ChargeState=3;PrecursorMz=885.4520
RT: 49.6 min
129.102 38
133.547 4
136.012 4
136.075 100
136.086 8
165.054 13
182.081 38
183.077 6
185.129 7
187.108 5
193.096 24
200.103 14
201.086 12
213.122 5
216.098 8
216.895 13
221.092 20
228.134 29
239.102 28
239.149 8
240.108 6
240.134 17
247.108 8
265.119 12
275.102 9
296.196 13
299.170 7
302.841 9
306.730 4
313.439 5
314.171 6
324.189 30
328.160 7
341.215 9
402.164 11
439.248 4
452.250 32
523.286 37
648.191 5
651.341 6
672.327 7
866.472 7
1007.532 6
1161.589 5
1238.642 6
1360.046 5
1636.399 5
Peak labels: y1 +Y 182.081, y2 +G 239.102, y3 +Y 402.164, b3 +(-17.03)-QLV 324.189, b4 +Q 452.250, b5 +A 523.286, b6 +Q 651.341, b8 +KS 866.472, b12 1238.642, y2-H2O 221.092, a3 296.196, internal AE-H2O 183.077, internal LA 185.129, internal SV 187.108, internal QA 200.103, internal AE 201.086, internal SQ 216.098, internal VQ 228.134, internal VQA 299.170, internal LAE 314.171, internal QAQ 328.160, internal LVQ 341.215, imm(Y) 136.075
Proposed peptides:
1) (-17.03)-QLVQAQKSASVDEKTKSQLAEYGY 0.90
Modified residues: cyclisation to pyroglutamate on the N-terminus
Elemental formula: C116H184N30O41
Calculated mass: 2653.3235 Da
Precursor error: +4.0 ppm
Matched intensity: 66%
Bonds covered: 9 of 23
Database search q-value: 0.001
From protein: 60S ribosomal protein L16 (ALT_8515, A0AAN4TEU9)
Residues: 179-202

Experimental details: Sample details: material: conidial surface peptides (trypsin shaving); medium: potato dextrose agar. Enzyme: trypsin. The instrument in this experiment was Q Exactive HF.